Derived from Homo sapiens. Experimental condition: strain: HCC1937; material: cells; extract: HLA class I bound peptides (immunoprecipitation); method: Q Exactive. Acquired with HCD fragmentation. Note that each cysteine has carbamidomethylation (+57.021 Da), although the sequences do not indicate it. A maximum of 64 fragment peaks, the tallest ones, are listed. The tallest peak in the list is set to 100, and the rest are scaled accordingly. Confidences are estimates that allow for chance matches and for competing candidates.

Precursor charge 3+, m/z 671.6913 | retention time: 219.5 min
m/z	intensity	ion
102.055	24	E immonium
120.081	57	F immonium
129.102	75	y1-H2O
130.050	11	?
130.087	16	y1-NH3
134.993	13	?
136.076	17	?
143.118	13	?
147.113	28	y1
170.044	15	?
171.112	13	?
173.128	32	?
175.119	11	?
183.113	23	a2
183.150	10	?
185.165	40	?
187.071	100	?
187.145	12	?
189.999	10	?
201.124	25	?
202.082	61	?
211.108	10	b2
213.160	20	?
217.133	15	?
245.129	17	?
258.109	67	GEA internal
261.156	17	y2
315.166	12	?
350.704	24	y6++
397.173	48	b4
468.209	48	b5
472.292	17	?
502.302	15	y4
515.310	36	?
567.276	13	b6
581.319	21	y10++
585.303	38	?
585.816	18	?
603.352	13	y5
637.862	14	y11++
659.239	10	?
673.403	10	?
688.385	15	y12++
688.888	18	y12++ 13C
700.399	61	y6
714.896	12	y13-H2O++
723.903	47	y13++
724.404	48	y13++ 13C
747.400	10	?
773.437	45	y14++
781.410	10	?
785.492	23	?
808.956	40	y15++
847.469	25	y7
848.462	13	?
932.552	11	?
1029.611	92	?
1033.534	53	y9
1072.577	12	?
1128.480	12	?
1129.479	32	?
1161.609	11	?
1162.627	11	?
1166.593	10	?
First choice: [-17.0265]-QVGEAVATLKGEFPTLQNK [0.90]
Modifications: cyclisation to pyroglutamate on the N-terminus
Formula: C90H145N23O29
Theoretical neutral mass: 2012.0579 Da
Intensity explained: 52%
Bonds covered: 14 of 18
Source protein: Sickle tail protein homolog (KIAA1217, Q5T5P2)
Protein positions: 760-778
Order not fixed by the main ion series: Q1-V2, G3-E4, G11-E12, L16-Q17
Probably co-isolated: SNIPFITVPLSR (2+), giving y1 at 175.119; b2 at 202.082; b3 at 315.166; y4 at 472.292; y7 at 785.492; y9 at 1029.611